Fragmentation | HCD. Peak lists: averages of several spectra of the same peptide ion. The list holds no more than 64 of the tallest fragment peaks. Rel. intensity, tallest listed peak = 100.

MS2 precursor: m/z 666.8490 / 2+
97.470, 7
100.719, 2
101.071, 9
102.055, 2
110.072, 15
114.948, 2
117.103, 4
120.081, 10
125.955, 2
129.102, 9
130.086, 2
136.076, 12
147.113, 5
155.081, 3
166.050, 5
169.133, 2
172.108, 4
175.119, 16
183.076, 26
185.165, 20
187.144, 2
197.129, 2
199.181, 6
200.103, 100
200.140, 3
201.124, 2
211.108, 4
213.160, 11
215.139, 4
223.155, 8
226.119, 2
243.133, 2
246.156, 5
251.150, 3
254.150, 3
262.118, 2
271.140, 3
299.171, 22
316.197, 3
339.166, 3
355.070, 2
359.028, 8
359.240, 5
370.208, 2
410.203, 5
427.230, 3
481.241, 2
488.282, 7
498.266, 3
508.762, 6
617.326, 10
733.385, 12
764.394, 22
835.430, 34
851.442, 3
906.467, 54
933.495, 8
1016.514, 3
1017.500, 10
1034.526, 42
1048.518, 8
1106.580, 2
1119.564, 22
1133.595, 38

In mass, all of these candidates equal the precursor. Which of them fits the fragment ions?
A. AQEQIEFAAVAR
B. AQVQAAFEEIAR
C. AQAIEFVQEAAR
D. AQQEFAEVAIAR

B, sequence AQVQAAFEEIAR.

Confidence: high, 99%
Peak assignments: {"imm Q": 101.071, "imm E": 102.055, "imm F": 120.081, "a2": 172.108, "y1": 175.119, "b2-17": 183.076, "b2": 200.103, "int EI-28": 215.139, "int EI": 243.133, "y2": 246.156, "int QAA": 271.140, "b3": 299.171, "y3": 359.240, "int VQAA": 370.208, "b4-17": 410.203, "b4": 427.230, "b5-17": 481.241, "y4": 488.282, "b5": 498.266, "y9-18(2+)": 508.762, "y5": 617.326, "y6": 764.394, "y7": 835.430, "y8": 906.467, "y9-18": 1016.514, "y9-17": 1017.500, "y9": 1034.526, "y10": 1133.595}